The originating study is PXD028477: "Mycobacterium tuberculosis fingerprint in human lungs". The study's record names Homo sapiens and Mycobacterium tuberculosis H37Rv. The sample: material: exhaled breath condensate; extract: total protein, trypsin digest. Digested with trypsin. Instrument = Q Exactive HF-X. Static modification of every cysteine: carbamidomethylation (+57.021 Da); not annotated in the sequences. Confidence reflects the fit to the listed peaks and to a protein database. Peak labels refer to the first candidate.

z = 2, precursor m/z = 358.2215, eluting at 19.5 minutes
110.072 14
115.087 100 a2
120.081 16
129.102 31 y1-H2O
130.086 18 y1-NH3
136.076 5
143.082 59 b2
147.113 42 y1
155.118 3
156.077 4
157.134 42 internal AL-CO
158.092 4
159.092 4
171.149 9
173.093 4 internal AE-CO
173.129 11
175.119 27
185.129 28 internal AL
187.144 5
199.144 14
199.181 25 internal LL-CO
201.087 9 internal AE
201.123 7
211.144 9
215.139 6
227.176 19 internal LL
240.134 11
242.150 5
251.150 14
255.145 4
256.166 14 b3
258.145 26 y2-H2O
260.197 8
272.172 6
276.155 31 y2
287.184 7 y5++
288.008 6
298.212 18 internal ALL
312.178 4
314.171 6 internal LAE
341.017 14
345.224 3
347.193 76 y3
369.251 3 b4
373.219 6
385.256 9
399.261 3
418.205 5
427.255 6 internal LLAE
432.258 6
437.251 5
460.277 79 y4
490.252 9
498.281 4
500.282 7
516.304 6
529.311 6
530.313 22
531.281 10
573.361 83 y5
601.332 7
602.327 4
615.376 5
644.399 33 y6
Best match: AALLAEK (firm)
Precursor mass error: +1.2 ppm
Matched intensity: 70%
Residues the ladder does not order: none